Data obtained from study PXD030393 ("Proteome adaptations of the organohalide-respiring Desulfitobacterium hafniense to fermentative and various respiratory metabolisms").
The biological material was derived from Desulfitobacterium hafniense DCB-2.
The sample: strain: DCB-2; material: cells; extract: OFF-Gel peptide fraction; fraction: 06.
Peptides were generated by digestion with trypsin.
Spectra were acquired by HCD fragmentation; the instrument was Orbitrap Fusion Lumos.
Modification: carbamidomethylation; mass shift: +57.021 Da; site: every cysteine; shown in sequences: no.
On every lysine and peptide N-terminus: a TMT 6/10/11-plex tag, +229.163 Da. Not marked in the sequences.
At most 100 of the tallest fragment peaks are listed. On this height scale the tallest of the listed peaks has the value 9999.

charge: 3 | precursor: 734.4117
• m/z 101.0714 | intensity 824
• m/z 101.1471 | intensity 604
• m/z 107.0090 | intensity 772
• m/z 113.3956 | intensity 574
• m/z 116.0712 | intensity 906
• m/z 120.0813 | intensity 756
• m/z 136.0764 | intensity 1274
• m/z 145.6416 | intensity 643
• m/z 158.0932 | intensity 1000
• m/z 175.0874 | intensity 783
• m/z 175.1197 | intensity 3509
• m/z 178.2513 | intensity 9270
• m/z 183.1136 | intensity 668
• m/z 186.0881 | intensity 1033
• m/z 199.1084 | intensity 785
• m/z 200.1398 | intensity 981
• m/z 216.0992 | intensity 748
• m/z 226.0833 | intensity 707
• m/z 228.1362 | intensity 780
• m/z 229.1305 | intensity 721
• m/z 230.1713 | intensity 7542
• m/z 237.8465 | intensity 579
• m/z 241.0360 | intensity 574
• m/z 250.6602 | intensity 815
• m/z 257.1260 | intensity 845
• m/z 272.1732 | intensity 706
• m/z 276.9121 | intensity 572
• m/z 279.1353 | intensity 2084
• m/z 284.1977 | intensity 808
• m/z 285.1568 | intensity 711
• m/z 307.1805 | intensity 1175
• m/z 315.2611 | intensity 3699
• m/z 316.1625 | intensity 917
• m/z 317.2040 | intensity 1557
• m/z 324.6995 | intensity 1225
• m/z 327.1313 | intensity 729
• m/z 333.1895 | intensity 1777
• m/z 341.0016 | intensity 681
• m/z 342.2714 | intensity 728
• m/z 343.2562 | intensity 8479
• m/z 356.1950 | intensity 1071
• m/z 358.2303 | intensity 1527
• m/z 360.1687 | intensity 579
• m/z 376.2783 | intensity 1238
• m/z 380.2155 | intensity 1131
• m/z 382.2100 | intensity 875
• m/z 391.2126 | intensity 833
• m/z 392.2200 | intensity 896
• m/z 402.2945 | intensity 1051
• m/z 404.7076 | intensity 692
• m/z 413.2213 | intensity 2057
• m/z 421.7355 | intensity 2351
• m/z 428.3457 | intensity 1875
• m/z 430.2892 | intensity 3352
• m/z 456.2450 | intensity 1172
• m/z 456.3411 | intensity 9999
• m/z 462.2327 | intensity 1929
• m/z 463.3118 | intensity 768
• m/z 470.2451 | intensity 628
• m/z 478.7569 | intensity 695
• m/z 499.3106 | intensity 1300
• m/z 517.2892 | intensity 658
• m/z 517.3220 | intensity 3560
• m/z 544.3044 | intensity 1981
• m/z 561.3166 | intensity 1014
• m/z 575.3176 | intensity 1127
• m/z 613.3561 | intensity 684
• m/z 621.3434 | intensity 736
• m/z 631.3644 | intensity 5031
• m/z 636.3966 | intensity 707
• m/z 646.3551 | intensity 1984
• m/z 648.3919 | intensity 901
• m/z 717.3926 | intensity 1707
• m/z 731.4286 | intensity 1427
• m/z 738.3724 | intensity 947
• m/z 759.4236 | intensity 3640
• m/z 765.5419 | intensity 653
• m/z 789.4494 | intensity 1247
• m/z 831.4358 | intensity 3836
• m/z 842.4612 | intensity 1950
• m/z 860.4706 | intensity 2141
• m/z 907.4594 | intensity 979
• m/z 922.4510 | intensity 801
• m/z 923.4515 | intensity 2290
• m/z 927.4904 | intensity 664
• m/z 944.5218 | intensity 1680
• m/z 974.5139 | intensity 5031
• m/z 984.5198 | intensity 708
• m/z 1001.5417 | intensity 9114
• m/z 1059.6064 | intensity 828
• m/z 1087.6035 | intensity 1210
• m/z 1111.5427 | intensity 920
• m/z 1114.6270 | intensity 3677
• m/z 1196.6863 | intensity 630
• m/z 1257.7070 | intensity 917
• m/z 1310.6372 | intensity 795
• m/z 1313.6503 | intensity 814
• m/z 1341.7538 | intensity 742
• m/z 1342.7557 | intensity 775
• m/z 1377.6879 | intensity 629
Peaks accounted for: 175.1197 y1, 333.1895 y3, 462.2327 y4, 575.3176 y5, 646.3551 y6, 717.3926 y7, 831.4358 y8, 944.5218 y9, 1001.5417 y10, 1114.6270 y11, 1341.7538 y13, 317.2040 b1, 430.2892 b2, 517.3220 b3, 631.3644 b4, 759.4236 b5, 860.4706 b6, 974.5139 b7, 1087.6035 b8, 1257.7070 b10, 158.0932 y1-NH3, 229.1305 y2-NH3, 316.1625 y3-NH3, 927.4904 y9-NH3, 984.5198 y10-NH3, 499.3106 b3-H2O, 613.3561 b4-H2O, 842.4612 b6-H2O, 402.2945 a2, 731.4286 a5, 1059.6064 a8, 257.1260 internal-NAA, 284.1977 internal-LLG, 285.1568 internal-GLN, 356.1950 internal-GLNA, 101.0714 imm(Q), 230.1713 intact tag, 1342.7557 y13 iso1
Plausible peptides:
- SISNQTNLLGLNAAIESAR | 0.99
PTMs: only the fixed ones
Formula: C90[13C]4H162N27[15N]O32
Theoretical neutral mass: 2200.2014 Da
Error: +5.4 ppm
Intensity explained: 48%
Bond coverage: 17 of 18
Taxon: Desulfitobacterium hafniense
Neutral mass: 2200.213 Da